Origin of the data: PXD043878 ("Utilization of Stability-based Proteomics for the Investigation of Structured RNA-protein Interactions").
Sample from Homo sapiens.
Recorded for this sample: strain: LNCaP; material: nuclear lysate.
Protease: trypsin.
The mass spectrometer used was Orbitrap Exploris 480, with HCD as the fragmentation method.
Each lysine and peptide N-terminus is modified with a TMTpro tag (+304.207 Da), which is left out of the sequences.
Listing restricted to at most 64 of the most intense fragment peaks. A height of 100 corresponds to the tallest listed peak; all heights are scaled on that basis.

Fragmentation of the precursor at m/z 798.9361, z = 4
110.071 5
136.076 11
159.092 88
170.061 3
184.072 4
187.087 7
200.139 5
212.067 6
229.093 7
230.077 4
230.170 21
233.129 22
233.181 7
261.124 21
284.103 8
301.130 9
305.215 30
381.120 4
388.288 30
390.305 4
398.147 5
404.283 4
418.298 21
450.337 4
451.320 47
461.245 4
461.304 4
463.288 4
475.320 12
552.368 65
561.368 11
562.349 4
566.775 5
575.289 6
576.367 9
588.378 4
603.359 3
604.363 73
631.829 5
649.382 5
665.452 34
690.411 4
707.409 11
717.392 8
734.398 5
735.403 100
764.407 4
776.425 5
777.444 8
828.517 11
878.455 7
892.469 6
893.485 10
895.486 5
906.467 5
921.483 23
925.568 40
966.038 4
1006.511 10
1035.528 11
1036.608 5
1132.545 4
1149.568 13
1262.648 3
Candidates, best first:
1. LGEMWNNLNDSEKQPYITK (confident, 99%)
PTMs: only the fixed ones | Calculated mass: 3191.7107 Da | Intensity explained: 80% | Bond coverage: 13 of 18 | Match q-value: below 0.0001 | Protein: High mobility group protein B3 (HMGB3, O15347) | Protein's organism: Homo sapiens | Residues whose order the peaks leave open: N9-Q14
Peak identities: 136.076 = immonium Y; 159.092 = immonium W; 229.093 = internal-NN; 230.077 = internal-ND; 233.129 = internal-PY-CO; 261.124 = internal-PY; 301.130 = internal-WN; 305.215 = intact tag; 390.305 = a1+; 418.298 = b1+; 451.320 = y1+; 463.288 = y5++; 475.320 = b2+; 552.368 = y2+; 561.368 = internal-KQ; 562.349 = internal-EK; 576.367 = a3+; 604.363 = b3+; 649.382 = internal-SEK; 665.452 = y3+; 690.411 = internal-EKQ; 707.409 = a4+; 717.392 = b4-H2O+; 735.403 = b4+; 764.407 = internal-DSEK; 777.444 = internal-SEKQ; 828.517 = y4+; 893.485 = a5+; 921.483 = b5+; 925.568 = y5+; 966.038 = y11++; 1035.528 = b6+; 1036.608 = y6-NH3+; 1132.545 = b7-NH3+; 1149.568 = b7+; 1262.648 = b8+